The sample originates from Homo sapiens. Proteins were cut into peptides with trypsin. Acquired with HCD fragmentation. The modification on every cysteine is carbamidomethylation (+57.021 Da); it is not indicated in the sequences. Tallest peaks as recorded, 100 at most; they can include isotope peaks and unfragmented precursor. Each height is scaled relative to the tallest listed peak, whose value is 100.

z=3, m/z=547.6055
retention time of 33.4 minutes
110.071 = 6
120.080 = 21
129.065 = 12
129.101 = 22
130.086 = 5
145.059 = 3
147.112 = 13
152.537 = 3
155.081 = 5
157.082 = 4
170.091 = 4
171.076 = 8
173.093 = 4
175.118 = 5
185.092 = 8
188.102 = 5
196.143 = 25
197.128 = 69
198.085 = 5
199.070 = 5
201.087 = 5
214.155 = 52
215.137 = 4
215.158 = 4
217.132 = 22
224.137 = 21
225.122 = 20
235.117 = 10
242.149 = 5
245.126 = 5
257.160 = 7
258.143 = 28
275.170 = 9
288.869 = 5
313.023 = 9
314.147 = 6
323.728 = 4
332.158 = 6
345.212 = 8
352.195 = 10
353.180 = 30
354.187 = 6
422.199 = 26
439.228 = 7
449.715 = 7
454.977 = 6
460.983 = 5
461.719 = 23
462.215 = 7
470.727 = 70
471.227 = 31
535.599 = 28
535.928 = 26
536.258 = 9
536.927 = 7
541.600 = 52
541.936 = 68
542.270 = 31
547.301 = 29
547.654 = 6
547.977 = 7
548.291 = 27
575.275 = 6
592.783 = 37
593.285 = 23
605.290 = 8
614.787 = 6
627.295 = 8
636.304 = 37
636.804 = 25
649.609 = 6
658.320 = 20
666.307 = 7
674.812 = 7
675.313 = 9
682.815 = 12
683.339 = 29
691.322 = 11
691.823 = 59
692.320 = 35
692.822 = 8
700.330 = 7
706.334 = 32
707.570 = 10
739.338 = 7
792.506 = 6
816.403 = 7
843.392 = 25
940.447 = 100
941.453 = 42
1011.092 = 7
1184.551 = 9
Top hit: QIQSPFPHTNSEQK
Reliability: 0.99
Molecular formula: C71H109N21O24 | Precursor mass error: -0.5 ppm | Bond coverage: 9 of 13 | Source protein: Protein shisa-2 homolog (SHISA2, Q6UWI4) | Neutral mass: 1639.795 Da | Order not fixed by the main ion series: Q1-I2, P5-F6, N10-E12
Labelled peaks: 147.112 -> y1+ +K, 275.170 -> y2+ +Q, 605.290 -> y5+ +NSE, 706.334 -> y6+ +T, 843.392 -> y7+ +H, 422.199 -> y7++, 940.447 -> y8+ +P, 470.727 -> y8++, 1184.551 -> y10+ +PF, 592.783 -> y10++, 636.304 -> y11++ +S, 700.330 -> y12++ +Q, 242.149 -> b2+ +QI, 129.101 -> y1-H2O+, 130.086 -> y1-NH3+, 257.160 -> y2-H2O+, 258.143 -> y2-NH3+, 461.719 -> y8-H2O++, 627.295 -> y11-H2O++, 691.322 -> y12-H2O++, 691.823 -> y12-NH3++, 224.137 -> b2-H2O+, 225.122 -> b2-NH3+, 352.195 -> b3-H2O+, 353.180 -> b3-NH3+, 439.228 -> b4-H2O+, 674.812 -> b12-H2O++, 675.313 -> b12-NH3++, 739.338 -> b13-NH3++, 214.155 -> a2+, 541.600 -> precursor-H2O+++, 185.092 -> int(SP), 217.132 -> int(PF-CO), 235.117 -> int(PH), 245.126 -> int(PF), 314.147 -> int(SPF-H2O), 332.158 -> int(SPF), 110.071 -> imm(H), 120.080 -> imm(F), 215.158 -> a2+ M+1, 471.227 -> y8++ M+1, 541.936 -> precursor-H2O+++ M+1, 542.270 -> precursor-H2O+++ M+2, 593.285 -> y10++ M+1, 636.804 -> y11++ M+1, 692.320 -> y12-NH3++ M+1, 692.822 -> y12-NH3++ M+2, 941.453 -> y8+ M+1